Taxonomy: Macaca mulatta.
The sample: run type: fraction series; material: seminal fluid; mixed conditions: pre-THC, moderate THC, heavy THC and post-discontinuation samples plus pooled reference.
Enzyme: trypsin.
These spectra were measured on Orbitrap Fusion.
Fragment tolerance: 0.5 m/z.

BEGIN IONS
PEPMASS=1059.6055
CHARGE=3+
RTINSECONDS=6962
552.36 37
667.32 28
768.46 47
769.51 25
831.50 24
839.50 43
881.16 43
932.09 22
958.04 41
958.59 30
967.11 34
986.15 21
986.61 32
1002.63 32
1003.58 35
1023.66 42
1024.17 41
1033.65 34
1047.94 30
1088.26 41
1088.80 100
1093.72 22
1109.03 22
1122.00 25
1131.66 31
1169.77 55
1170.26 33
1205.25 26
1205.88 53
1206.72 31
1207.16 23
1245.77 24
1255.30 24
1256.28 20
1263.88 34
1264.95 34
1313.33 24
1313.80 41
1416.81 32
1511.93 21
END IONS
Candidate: [TMTpro]-K[TMTpro]DGLALGPGPFVTALEYATDTK[TMTpro]
Certainty: 0.99
Chemical formula: C127[13C]21H237N27[15N]6O42 | Precursor error: -0.1 ppm | Backbone bonds with an ion: 12 of 21 | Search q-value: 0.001 | Protein: Haloacid dehalogenase-like hydrolase domain-containing protein 2 (HDHD2, H9EV26) | Observed mass: 3175.795 Da | Order not shown by the fragments: K1-A5, P8-F11, T13-A14, T21-K22
Fragment ions:
552.36: y2
667.32: y3
768.46: y4
839.50: y5
1002.63: y6
1131.66: y7
1416.81: y10
986.15: y16++
1093.72: b5
1263.88: b7
831.50: b11++
967.11: b14++
1023.66: b15++
1088.26: b16++
1169.77: b17++
1205.25: b18++
1313.33: b20++
1245.77: b7-H2O
769.51: y4 iso1
1264.95: b7 iso1